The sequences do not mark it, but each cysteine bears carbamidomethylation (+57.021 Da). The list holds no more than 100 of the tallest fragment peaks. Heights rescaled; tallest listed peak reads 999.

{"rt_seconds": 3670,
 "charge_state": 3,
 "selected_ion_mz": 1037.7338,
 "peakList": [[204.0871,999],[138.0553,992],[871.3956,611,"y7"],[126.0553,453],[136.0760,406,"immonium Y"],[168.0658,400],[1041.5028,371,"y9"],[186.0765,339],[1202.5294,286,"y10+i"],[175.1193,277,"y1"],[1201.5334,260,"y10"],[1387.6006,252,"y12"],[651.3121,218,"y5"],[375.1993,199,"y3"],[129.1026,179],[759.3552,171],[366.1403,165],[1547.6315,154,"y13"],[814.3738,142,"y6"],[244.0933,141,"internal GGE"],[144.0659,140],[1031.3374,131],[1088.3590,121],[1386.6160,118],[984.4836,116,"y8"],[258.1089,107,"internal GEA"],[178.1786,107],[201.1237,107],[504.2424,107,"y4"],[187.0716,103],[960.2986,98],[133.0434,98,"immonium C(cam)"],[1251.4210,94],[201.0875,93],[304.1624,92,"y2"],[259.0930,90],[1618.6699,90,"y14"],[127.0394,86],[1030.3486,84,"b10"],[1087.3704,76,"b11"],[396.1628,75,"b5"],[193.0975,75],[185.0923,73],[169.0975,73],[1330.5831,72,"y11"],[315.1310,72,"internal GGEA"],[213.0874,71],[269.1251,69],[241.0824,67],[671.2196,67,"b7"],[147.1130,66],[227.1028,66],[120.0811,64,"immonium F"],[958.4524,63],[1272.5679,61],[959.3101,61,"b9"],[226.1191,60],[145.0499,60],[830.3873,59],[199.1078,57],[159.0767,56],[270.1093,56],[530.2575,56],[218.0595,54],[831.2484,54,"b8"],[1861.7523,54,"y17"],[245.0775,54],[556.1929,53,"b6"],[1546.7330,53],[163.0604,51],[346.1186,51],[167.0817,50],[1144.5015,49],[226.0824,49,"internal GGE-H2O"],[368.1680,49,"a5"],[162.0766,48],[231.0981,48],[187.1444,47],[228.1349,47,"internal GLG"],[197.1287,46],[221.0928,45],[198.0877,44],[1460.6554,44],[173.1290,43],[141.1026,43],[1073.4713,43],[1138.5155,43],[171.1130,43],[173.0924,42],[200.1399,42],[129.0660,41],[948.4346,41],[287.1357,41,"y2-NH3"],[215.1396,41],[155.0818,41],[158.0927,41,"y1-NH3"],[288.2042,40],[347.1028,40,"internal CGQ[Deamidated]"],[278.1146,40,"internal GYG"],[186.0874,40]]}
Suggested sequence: GGSGHCDCQAGYGGEACGQ[Deamidated]CGLGYFEAER
ID confidence: 98%
Formula: C124H179N39O48S4 | Calculated monoisotopic mass: 3110.1648 Da | Precursor mass error: +4.8 ppm | Explained intensity: 40% | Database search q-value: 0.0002

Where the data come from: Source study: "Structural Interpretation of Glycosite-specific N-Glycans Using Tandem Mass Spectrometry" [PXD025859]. Cleaved with trypsin. Data were collected with HCD fragmentation on Orbitrap Fusion Lumos.